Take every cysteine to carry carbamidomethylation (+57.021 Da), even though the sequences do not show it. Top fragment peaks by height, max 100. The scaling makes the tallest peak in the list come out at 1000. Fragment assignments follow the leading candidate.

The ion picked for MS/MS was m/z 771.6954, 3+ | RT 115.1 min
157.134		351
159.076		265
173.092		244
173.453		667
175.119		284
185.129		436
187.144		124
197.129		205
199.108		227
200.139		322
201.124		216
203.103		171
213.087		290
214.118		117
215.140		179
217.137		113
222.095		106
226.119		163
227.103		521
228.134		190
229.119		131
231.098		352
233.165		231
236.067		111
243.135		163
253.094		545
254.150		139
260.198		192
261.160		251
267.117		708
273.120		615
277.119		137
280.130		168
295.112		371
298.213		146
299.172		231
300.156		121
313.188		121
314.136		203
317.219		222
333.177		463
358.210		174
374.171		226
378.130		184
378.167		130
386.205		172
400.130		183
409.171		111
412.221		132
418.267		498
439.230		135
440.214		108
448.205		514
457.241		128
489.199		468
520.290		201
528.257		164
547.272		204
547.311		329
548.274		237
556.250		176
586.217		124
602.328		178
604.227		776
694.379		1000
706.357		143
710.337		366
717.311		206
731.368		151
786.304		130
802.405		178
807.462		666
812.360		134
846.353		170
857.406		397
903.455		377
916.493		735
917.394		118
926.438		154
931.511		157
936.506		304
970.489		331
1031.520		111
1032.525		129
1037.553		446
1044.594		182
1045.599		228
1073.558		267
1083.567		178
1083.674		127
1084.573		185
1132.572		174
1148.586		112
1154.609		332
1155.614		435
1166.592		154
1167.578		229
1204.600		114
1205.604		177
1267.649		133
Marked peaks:
mz,ion
260.198,y2
317.219,y3
418.267,y4
547.311,y5
694.379,y6
807.462,y7
936.506,y8
1037.553,y9
1166.592,y10
1267.649,y11
917.394,b8
201.124,y4-NH3²⁺
1148.586,y10-H2O
280.130,b3-H2O
409.171,b4-H2O
173.092,a2
374.171,int(PEF)
378.130,int(FDD)
378.167,int(FET)
489.199,int(PEFD)
604.227,int(PEFDD)
717.311,int(PEFDDL)
Best candidate: EAPEFDDLETETEIFETGIK (very strong)
Mods: none | Precursor error: +2.6 ppm | Backbone bonds with an ion: 11 of 19 | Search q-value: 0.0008 | Source protein: ATP synthase subunit beta (atpD, Q8RGE2) | Precursor neutral mass: 2312.064 Da
Likely also present: SANIALLFYVDGEK, 2+, precursor 770.41. Ions: b2 159.076, b3 273.120, y3 333.177, b4 386.205, y4 448.205, b5 457.241, y5 547.272, y6 710.337, y7 857.406, y8 970.489, y10 1154.609

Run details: The sample material stems from Fusobacterium nucleatum subsp. nucleatum ATCC 23726. The proteins had been digested by trypsin. Acquisition details: instrument Orbitrap Fusion, fragmentation HCD.